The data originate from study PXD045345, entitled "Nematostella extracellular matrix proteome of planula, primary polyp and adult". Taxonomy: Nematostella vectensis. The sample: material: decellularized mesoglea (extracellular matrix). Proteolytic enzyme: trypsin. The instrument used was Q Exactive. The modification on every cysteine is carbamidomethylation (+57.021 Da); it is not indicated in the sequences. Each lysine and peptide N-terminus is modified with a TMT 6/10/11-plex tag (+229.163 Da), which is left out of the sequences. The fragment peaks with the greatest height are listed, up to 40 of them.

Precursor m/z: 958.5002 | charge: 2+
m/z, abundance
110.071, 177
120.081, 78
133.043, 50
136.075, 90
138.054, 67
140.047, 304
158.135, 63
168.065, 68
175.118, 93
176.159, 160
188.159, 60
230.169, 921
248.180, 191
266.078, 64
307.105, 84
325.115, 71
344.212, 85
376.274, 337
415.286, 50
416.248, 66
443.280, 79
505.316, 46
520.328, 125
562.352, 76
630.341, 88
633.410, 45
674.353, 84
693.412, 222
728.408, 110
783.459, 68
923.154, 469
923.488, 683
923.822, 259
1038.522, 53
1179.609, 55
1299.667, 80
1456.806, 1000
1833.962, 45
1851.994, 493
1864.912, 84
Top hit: NVFM[Oxidation]GFLNNEEK - 90%
Elemental formula: C80[13C]8H136N18[15N]2O25S; Matched intensity: 24%; Bonds covered: 5 of 11; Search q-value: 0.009; Species: Nematostella vectensis
Fragment assignments: y1 376.27 | y2 505.32 | y8 1179.61 | b1 344.21 | b2 443.28 | a2 415.29 | a3 562.35 | immonium F 120.08 | cleaved tag 230.17